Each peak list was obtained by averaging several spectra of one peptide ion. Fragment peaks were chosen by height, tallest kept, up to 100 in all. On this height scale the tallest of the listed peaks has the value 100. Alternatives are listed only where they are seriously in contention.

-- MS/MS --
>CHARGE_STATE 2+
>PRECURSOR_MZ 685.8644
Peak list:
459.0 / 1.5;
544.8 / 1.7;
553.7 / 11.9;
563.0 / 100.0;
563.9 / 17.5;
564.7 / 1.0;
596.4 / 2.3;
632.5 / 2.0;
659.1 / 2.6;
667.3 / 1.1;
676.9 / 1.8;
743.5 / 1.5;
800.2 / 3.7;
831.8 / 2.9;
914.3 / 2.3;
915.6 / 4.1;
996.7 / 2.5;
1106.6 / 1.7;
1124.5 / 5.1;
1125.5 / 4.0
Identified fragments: y6 at 596.4, y8 +GF at 800.2, y9 +N at 914.3, y11 +PI at 1124.5, y11++ at 563.0, y11-H2O++ at 553.7, y11 iso1 at 1125.5
Peptide: FVPINGFHTGPGK (99%)
PTMs: none
Theoretical neutral mass: 1369.7143 Da
Matched intensity: 75%
Backbone bonds with an ion: 4 of 12
From protein: Putative xanthine dehydrogenase FAD-binding subunit XdhB (xdhB, Q46800)
Protein's organism: Escherichia coli
Order not fixed by the main ion series: F1-V2, P3-I4, G6-F7, H8-K13

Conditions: The sample comes from Escherichia coli. Fragmentation type: CID. The fragment scans are low resolution (about ±0.5 m/z).